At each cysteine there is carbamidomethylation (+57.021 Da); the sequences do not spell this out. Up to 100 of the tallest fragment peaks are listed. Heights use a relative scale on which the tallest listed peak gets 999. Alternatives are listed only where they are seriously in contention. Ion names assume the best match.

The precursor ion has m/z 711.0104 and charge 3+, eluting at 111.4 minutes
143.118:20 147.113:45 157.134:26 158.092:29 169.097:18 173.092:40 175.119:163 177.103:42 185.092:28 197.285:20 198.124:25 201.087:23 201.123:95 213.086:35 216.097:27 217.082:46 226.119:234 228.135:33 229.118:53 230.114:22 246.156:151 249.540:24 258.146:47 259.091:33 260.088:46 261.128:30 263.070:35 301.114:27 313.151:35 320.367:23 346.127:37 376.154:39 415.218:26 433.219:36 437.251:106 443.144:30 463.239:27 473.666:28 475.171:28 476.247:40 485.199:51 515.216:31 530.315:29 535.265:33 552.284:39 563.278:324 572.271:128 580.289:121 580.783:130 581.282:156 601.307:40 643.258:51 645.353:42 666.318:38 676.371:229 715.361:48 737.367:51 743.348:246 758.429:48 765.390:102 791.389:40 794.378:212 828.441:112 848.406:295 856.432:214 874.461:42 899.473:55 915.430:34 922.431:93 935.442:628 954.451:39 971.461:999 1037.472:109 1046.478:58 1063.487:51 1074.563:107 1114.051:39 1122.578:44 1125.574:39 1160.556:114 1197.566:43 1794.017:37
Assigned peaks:
175.119	y1 +R
246.156	y2 +A
476.247	y4 +TE
563.278	y5 +S
791.389	y7 +DI
848.406	y8 +G
935.442	y9 +S
1160.556	y11 +PQ
580.783	y11²⁺
433.219	b3 +RFE
580.289	b4 +F
743.348	b5 +Y
856.432	b6 +L
971.461	b7 +D
158.092	y1-NH3
230.114	y4-NH3²⁺
1046.478	y10-NH3
572.271	y11-NH3²⁺
715.361	a5
828.441	a6
173.092	internal EA-CO
185.092	internal DP-CO
198.124	internal PQ-CO
201.087	internal EA
201.123	internal IS
213.086	internal DP
216.097	internal QS
226.119	internal PQ
229.118	internal LD
260.088	internal SGD
313.151	internal PQS
485.199	internal PQSGD
581.282	y11²⁺ isotope
Peptide matches:
- RFEFYLDPQSGDISTEAR, probability 99%
Modified residues: none | Chemical formula: C94H139N25O32 | Explained intensity: 66% | Bond coverage: 12 of 17 | From protein: Putative exonuclease (Bd3140, Q6MIL5) | Residues: 735-752 | Stretches of unproven order: R1-E3, P8-Q9, D12-I13, T15-E16
Likely interfering peptide: TDEESVVQGFDQGANDYVR, charge 3, m/z 710.32; its peaks: b2 217.082, b3 346.127, y3 437.251, y5 666.318, y7 794.378, y9 1037.472

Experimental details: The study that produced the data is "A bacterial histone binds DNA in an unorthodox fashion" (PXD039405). Experimental condition: organism: Bdellovibrio bacteriovorus; material: cells; extract: whole cell extract; method: Q Exactive, HCD, 120 min gradient. Proteins were digested with trypsin. The spectra were recorded with HCD fragmentation.